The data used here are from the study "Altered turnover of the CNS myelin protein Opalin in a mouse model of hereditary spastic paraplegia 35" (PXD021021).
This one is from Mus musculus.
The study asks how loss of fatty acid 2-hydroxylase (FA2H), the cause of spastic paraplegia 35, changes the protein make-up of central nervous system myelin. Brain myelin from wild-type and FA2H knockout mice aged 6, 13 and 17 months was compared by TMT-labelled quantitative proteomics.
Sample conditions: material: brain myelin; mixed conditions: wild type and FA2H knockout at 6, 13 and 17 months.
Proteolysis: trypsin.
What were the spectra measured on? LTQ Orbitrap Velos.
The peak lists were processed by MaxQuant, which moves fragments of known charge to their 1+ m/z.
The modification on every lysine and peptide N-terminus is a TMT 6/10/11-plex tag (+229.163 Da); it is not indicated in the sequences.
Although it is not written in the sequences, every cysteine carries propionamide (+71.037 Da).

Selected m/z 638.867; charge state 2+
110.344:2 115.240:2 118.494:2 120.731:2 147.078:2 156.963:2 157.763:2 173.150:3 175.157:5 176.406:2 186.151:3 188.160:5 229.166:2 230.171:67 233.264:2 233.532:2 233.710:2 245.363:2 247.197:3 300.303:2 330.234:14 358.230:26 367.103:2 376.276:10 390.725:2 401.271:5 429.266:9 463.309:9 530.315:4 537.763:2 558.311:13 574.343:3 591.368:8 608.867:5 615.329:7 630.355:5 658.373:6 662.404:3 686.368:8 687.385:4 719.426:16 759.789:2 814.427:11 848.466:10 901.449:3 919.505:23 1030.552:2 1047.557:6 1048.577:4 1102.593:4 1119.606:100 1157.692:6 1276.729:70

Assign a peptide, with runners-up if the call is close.
  QAEGAQSK [99%]

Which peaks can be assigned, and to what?
y1 +K (376.276), y2 +S (463.309), y3 +Q (591.368), y4 +A (662.404), y5 +G (719.426), y6 +E (848.466), y7 +A (919.505), b1 +Q (358.230), b2 +A (429.266), b3 +E (558.311), b4 +G (615.329), b5 +A (686.368), b6 +Q (814.427), y3-NH3 (574.343), a1 (330.234), a2 (401.271), a3 (530.315), a5 (658.373), precursor-NH3^2+ (630.355), precursor (1276.729), cleaved tag (230.171)

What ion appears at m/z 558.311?
Peak at m/z 558.311, assigned b3: the first 3 residues (QAE), charge 1+.

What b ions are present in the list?
b1, b2, b3, b4, b5 and b6.

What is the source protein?
Phosphatidylinositol 4-phosphate 5-kinase type-1 gamma (Pip5k1c, O70161), residues 334 to 341.

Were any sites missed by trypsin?
None were missed.